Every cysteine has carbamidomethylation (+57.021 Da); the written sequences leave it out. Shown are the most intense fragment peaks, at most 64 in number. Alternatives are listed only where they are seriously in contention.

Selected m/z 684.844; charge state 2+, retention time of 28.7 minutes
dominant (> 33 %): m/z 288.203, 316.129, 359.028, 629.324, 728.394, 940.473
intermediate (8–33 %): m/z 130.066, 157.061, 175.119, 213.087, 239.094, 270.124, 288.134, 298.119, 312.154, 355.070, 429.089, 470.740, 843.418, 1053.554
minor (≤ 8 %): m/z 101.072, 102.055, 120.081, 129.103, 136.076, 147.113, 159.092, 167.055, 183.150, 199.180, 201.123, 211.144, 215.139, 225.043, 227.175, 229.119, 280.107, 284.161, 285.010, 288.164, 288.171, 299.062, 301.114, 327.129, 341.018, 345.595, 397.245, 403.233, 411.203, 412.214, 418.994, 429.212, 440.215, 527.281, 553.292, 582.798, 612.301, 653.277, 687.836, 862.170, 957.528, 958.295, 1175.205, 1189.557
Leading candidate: EWLPDVPEDIR (99%)
Formula: C62H93N15O20 | Share of listed intensity explained: 65% | Bonds covered: 8 of 10 | Species: Homo sapiens | Observed mass: 1367.673 Da
Fragment assignments: 102.055 is a(1) | 159.092 is immonium W | 175.119 is y(1) | 183.150 is internal LP-CO | 201.123 is internal DI-CO | 211.144 is internal LP | 213.087 is internal PD | 229.119 is internal DI | 288.134 is a(2) | 288.203 is y(2) | 298.119 is b(2)-H2O | 312.154 is internal PDV | 316.129 is b(2) | 403.233 is y(3) | 411.203 is b(3)-H2O | 429.212 is b(3) | 470.740 is y(8)²⁺ | 527.281 is y(9)²⁺ | 612.301 is y(5)-NH3 | 629.324 is y(5) | 653.277 is internal PDVPED | 728.394 is y(6) | 843.418 is y(7) | 940.473 is y(8) | 1053.554 is y(9)

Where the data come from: This sample is of Homo sapiens origin. The sample: run type: fraction series; strain: Hep3B; material: cells; health: hepatocellular carcinoma; method: Q Exactive, data-dependent LC-MS/MS; fraction: fraction 24. Acquired with HCD fragmentation.